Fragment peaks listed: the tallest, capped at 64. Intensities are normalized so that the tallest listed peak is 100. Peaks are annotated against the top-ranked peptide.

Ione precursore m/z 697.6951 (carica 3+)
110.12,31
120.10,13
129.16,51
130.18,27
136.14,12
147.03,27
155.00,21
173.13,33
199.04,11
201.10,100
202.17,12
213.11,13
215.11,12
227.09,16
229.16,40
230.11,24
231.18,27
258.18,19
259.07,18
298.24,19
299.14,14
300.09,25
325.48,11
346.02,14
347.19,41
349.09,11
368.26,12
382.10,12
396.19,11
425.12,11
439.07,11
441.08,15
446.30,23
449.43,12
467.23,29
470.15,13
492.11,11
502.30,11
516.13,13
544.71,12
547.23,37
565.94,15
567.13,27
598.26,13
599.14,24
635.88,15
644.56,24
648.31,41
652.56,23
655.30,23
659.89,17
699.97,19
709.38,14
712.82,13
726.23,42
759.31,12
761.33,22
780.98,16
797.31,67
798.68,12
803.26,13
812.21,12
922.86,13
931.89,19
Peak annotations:
147.03 y1 +K
347.19 y3 +AE
446.30 y4 +V
547.23 y5 +T
648.31 y6 +T
761.33 y7 +L
502.30 y9++ +LE
652.56 y12++ +KGD
759.31 y14++ +IT
931.89 y17++ +EES
229.16 b2 +VE
544.71 b10++
129.16 y1-H2O
201.10 a2
Possible sequences:
* VEEESITKGDLELTTVAEK [99%]
Mods: none
Molecular formula: C89H151N21O36
Calculated mass: 2090.0631 Da
Intensity explained: 33%
Backbone bonds with an ion: 10 of 18
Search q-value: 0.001
Precursor neutral mass: 2090.063 Da
Order not shown by the fragments: V1-E2, E3-S5, I6-T7, K8-D10, L11-E12, A17-E18

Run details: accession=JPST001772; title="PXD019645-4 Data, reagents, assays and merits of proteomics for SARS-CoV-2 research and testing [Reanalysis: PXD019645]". Digestion of the proteins employed trypsin. The data come from Orbitrap Fusion Lumos. Expect fragment mass errors of up to 0.5 m/z.